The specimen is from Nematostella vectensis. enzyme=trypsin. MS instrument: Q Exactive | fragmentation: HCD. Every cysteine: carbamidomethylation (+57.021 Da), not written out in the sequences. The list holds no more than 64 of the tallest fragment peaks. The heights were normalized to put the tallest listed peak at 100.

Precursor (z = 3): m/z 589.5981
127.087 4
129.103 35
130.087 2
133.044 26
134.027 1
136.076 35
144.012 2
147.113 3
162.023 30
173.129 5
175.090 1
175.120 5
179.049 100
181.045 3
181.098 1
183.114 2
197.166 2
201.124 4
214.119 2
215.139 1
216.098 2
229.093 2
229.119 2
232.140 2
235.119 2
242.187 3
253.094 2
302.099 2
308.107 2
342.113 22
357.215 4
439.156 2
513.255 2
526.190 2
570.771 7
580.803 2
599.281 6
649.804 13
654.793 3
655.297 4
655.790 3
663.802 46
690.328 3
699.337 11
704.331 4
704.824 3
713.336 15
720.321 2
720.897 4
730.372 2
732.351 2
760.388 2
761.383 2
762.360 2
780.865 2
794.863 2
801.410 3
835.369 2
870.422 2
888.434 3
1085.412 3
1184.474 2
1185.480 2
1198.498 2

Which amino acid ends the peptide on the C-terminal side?
C (cysteine).

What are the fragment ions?
imm C(cam) = 133.044; imm Y = 136.076; y1 = 179.049; internal LD-CO = 201.124; internal TN = 216.098; internal LD = 229.119; b2 = 242.187; internal HD = 253.094; internal DGE = 302.099; y2 = 342.113; b3 = 357.215; internal HDGE = 439.156; b10 2+ = 513.255; b11 2+ = 570.771; b12 2+ = 599.281; b13-H2O 2+ = 654.793; b13 2+ = 663.802; b14-H2O 2+ = 704.331; b14-NH3 2+ = 704.824; b14 2+ = 713.336; b7 = 730.372; b15 2+ = 794.863; b8 = 801.410; b9 = 888.434

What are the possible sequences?
KLDSTNAASHDGEVYC
Confidence in the match: very high

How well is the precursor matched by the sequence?
The error is +8.3 ppm, given a calculated m/z of 589.5932.

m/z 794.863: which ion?
The peak at m/z 794.863 is the ion b15 2+, which here means the first 15 residues (KLDSTNAASHDGEVY), charge 2+.

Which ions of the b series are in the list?
b2, b3, b7, b8, b9, b10, b11, b12, b13, b14 and b15.

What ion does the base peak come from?
Assignment for m/z 179.049: y1, i.e. the last residue (C), charge 1+.